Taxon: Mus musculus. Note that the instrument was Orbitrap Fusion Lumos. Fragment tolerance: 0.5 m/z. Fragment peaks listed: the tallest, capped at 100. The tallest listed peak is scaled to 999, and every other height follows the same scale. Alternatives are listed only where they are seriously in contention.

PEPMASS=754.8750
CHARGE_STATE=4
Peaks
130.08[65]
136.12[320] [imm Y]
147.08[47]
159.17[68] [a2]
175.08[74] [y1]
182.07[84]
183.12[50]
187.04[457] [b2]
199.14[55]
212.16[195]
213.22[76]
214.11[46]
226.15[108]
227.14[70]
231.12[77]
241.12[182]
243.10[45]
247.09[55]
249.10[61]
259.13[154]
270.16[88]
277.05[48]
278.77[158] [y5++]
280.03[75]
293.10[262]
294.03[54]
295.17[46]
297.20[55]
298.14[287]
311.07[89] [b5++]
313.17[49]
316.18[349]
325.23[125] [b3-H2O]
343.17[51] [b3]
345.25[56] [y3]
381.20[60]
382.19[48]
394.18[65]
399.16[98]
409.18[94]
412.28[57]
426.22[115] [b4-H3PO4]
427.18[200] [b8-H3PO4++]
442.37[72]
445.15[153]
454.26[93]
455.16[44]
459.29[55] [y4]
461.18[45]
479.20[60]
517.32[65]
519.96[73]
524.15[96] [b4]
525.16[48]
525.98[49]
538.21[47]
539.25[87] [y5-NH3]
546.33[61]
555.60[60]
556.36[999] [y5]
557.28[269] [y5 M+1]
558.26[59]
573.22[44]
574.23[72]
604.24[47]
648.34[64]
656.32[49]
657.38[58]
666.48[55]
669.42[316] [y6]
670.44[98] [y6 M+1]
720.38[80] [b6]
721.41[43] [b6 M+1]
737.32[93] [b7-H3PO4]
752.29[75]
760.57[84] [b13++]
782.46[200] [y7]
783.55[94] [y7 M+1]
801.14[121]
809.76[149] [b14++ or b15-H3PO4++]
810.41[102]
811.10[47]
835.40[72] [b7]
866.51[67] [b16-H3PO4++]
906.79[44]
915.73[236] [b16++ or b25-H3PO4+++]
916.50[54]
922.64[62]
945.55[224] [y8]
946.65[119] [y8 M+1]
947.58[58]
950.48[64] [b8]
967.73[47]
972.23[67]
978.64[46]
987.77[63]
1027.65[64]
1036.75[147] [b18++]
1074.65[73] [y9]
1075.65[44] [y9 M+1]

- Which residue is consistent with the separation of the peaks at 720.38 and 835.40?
  Peak-to-peak difference 115.02; matches aspartate (D), residue mass 115.03.

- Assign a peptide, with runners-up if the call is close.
  GERT(ph)PVDDKEPQSVPNIEYLLPNIGR (99%)

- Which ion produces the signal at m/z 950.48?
  The ion observed at m/z 950.48 is b8. It represents the first 8 residues (GERTPVDD), charge 1+.

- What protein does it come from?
  Rho GTPase-activating protein 23 (Arhgap23, Q69ZH9), residues 1100 to 1125.